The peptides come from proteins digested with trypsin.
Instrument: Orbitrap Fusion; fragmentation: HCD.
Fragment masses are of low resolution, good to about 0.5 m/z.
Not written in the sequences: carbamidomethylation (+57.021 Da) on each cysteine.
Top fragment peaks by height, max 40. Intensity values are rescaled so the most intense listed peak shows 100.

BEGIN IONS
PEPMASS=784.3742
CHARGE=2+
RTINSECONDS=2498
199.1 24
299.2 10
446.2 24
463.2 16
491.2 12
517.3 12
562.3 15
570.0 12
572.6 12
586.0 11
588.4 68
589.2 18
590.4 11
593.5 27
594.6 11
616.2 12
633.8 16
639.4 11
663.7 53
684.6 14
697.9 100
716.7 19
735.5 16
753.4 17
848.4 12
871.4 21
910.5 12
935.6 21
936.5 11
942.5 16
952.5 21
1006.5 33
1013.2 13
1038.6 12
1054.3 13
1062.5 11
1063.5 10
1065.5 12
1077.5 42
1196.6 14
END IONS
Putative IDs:
* VGGNYAASLM[Oxidation]PGSEAK	probable, 90%
Formula: C66H106N18O24S | Share of listed intensity explained: 35% | Bond coverage: 5 of 15 | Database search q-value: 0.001 | Measured neutral mass: 1566.734 Da | Order not shown by the fragments: V1-Y5, L9-M10, P11-K16
Identified fragments:
463.2: a5+
491.2: b5+ or y5+
562.3: b6+
588.4: y6+
589.2: y6+ 13C
616.2: b7-NH3+
848.4: y8+
935.6: y9+
936.5: y9+ 13C
952.5: a10+
1006.5: y10+
1077.5: y11+